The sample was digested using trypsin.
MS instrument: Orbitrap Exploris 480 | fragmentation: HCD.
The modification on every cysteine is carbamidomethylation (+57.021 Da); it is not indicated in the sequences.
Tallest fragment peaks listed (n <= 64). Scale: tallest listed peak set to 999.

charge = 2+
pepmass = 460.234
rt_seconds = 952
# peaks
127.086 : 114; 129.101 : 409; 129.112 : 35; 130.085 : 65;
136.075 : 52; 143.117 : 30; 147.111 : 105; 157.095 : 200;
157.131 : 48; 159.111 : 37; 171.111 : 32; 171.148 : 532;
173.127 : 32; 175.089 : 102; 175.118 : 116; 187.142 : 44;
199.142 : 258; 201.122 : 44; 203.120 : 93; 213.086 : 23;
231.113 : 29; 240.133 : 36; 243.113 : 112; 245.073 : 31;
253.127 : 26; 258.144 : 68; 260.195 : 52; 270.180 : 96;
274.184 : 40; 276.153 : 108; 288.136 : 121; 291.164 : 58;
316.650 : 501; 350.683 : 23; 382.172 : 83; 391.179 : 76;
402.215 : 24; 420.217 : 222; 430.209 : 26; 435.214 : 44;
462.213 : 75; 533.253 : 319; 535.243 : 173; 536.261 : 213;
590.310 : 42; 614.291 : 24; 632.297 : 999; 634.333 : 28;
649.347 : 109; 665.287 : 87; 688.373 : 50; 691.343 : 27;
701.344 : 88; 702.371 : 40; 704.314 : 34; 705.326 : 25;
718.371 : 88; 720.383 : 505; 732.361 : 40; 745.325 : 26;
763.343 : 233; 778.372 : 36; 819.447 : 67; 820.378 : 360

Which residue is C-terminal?
K, lysine.

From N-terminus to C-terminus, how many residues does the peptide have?
9 residues in total.

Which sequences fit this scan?
- VGMVAADEK: strong

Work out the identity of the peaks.
129.101 = a(2); 130.085 = y(1)-NH3; 147.111 = y(1); 157.095 = b(2); 258.144 = y(2)-H2O; 276.153 = y(2); 288.136 = b(3); 391.179 = y(3); 462.213 = y(4); 533.253 = y(5); 820.378 = y(8)

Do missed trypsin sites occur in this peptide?
Count: 0.

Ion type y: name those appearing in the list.
y1, y2, y3, y4, y5 and y8.

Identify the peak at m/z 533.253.
The peak at m/z 533.253 is y(5): the last 5 residues (AADEK), charge 1+.